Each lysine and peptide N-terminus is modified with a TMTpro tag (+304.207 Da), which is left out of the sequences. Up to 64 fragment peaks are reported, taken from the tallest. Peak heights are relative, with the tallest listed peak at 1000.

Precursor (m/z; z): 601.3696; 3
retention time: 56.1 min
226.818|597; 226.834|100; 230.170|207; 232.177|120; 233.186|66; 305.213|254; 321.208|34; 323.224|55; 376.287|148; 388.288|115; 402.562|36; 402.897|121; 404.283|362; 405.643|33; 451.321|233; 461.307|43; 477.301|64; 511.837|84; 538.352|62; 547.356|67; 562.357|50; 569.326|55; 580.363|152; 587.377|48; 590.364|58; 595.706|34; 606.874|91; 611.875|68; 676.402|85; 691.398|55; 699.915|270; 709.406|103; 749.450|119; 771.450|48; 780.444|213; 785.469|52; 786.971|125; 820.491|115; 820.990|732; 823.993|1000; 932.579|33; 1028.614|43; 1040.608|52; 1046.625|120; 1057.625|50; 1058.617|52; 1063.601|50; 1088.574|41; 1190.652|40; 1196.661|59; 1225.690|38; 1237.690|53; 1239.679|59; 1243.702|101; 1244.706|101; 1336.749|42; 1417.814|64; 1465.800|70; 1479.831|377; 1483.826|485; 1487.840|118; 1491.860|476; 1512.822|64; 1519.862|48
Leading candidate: VWKAEEK (confidence 99%)
Modified residues: only the fixed ones
Theoretical neutral mass: 1801.0920 Da
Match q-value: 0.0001
Residues whose order the peaks leave open: none
Annotation: [(451.321, "y1 +K"), (580.363, "y2 +E"), (709.406, "y3 +E"), (780.444, "y4 +A"), (606.874, "y5²⁺ +K"), (699.915, "y6²⁺ +W"), (404.283, "b1 +V"), (590.364, "b2 +W"), (511.837, "b3²⁺ +K"), (547.356, "b4²⁺ +A"), (611.875, "b5²⁺ +E"), (676.402, "b6²⁺ +E"), (562.357, "y2-H2O"), (691.398, "y3-H2O"), (538.352, "b4-H2O²⁺"), (376.287, "a1"), (305.213, "tag ion")]

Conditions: Digestion enzyme: trypsin. Acquired on Orbitrap Fusion Lumos.